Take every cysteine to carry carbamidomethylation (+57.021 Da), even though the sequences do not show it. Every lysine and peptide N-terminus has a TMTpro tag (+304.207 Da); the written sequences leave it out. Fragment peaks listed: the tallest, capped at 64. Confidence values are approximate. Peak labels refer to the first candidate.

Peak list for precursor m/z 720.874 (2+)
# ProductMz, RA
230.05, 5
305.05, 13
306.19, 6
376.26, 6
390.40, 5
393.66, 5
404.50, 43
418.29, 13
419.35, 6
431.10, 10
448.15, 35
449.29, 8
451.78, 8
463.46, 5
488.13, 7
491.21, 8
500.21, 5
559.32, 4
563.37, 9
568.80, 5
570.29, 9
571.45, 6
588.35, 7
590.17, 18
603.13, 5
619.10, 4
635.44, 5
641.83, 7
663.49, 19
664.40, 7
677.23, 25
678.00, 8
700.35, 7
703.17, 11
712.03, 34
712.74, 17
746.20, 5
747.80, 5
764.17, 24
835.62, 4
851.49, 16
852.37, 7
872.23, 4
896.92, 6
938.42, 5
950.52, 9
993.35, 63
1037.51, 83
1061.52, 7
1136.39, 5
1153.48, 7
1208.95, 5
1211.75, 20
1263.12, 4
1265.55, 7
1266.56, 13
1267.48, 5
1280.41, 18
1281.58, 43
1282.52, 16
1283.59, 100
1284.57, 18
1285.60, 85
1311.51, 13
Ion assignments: 376.26 = a1; 404.50 = b1; 431.10 = y3-NH3; 448.15 = y3; 449.29 = y3 13C; 491.21 = b2; 563.37 = y4; 590.17 = b3; 603.13 = y5-NH3; 677.23 = y6 or b4; 712.03 = prec-H2O(2+); 712.74 = prec-NH3(2+); 764.17 = y7; 851.49 = y8; 852.37 = y8 13C; 950.52 = y9; 993.35 = b8; 1037.51 = y10; 1153.48 = b9; 1266.56 = b10; 1267.48 = b10 13C
Best match: VSVSSGGDCIR (prob. 99%)
Monoisotopic mass: 1439.7363 Da; Matched intensity: 45%; Protein match: Laminin subunit alpha-2 (LAMA2, P24043); Residues: 2146-2156; Protein's organism: Homo sapiens; Measured neutral mass: 1439.733 Da; Order not shown by the fragments: S5-G7

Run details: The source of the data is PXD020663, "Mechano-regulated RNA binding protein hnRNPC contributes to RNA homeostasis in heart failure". Source organism: Homo sapiens. The study asks how extracellular matrix remodelling in heart failure changes the RNA-binding protein hnRNPC, its localisation to the sarcomeric Z-disk, and alternative splicing. The proteomics part uses hnRNPC immunoprecipitation and TMT-labelled quantitative proteomics. The protease here was trypsin. The measurements used Orbitrap Fusion Lumos as the mass spectrometer and CID for fragmentation. The fragment scans are low resolution (about ±0.5 m/z).